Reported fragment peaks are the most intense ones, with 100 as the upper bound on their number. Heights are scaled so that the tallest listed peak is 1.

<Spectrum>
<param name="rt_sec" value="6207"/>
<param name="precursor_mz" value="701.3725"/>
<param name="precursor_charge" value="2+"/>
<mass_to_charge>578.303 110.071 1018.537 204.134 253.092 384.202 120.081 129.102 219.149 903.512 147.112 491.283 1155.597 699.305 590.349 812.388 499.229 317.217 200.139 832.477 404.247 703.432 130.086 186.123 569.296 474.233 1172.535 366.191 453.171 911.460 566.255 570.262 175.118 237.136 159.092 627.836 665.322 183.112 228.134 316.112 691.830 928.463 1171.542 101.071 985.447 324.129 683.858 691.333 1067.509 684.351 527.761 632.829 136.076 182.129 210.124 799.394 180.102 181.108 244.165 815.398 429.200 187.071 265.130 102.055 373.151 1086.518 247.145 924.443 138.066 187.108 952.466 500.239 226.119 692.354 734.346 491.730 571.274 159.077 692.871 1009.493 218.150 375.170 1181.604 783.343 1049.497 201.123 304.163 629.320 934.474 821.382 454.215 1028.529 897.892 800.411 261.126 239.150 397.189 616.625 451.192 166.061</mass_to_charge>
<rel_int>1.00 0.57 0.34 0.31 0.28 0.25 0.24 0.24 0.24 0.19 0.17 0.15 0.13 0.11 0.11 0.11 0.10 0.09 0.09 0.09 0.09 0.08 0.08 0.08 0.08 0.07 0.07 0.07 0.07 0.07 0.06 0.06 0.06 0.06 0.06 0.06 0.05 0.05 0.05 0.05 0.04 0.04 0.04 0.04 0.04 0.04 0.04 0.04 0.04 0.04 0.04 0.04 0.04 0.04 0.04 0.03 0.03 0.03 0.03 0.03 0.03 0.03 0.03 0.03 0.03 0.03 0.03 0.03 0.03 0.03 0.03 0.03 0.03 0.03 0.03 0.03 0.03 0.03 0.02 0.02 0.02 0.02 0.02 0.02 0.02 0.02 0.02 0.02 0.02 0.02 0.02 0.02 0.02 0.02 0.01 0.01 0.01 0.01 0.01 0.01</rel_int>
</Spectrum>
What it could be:
* FVHDAEIVSSLGK (0.99)
Mods: none
Elemental formula: C63H100N16O20
Matched intensity: 75%
Bonds covered: 12 of 12
Source protein: Notchless protein homolog 1 (NLE1, Q9NVX2)
Protein positions: 63-75
Precursor neutral mass: 1400.730 Da
Residues the ladder does not order: none
Fragment annotation: 147.112 (y1); 204.134 (y2); 317.217 (y3); 404.247 (y4); 491.283 (y5); 590.349 (y6); 703.432 (y7); 832.477 (y8); 903.512 (y9); 1018.537 (y10); 1155.597 (y11); 578.303 (y11(2+)); 627.836 (y12(2+)); 247.145 (b2); 384.202 (b3); 499.229 (b4); 570.262 (b5); 699.305 (b6); 812.388 (b7); 911.460 (b8); 129.102 (y1-H2O); 130.086 (y1-NH3); 186.123 (y2-H2O); 187.108 (y2-NH3); 569.296 (y11-H2O(2+)); 366.191 (b3-H2O); 1067.509 (b10-H2O); 219.149 (a2); 159.077 (internal DA-CO); 183.112 (internal SL-H2O); 187.071 (internal DA); 201.123 (internal SL); 237.136 (internal VH); 253.092 (internal HD); 316.112 (internal DAE); 324.129 (internal HDA); 429.200 (internal DAEI); 453.171 (internal HDAE); 102.055 (immonium E); 110.071 (immonium H); 120.081 (immonium F)

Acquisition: Sample source (organism): Homo sapiens. The sample: strain: K562; treatment: none (nuclear proteome); extract: nuclear extract, FASP digest; method: label-free, SAX fractionation; fraction: SAX pH 8. The peptide ions were fragmented by HCD.